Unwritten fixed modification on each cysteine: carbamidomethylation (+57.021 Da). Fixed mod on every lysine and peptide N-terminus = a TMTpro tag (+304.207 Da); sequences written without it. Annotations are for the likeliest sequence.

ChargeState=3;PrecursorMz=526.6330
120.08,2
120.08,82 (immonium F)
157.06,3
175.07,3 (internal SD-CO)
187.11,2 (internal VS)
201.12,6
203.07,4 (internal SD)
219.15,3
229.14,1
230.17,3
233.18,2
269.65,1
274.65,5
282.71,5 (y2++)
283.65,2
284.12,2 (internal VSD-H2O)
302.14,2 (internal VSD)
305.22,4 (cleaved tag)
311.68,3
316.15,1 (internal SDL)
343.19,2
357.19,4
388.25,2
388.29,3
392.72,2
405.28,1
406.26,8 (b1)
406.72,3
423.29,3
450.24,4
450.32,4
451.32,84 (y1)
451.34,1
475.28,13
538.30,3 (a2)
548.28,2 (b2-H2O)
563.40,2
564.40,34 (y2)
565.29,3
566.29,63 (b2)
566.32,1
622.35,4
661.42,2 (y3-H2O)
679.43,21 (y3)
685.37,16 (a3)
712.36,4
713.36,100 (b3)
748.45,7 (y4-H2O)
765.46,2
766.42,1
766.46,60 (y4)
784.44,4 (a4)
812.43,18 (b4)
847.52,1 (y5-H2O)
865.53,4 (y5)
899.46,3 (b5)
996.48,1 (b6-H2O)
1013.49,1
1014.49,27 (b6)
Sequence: TCFVSDLK
Certainty: very high
Molecular formula: C58[13C]14H118N12[15N]4O20S
Monoisotopic mass: 1576.8780 Da
Precursor error: -0.5 ppm
Share of listed intensity explained: 86%
Backbone bonds with an ion: 7 of 7
Precursor neutral mass: 1576.877 Da
Stretches of unproven order: none

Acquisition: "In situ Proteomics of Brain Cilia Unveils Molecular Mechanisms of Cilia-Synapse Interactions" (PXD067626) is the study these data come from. Organism: Mus musculus. Conditions of this sample: extract: streptavidin-enriched biotinylated proteins; fraction: fraction 8. The peptides come from proteins digested with trypsin. MS2 fragmentation method: HCD.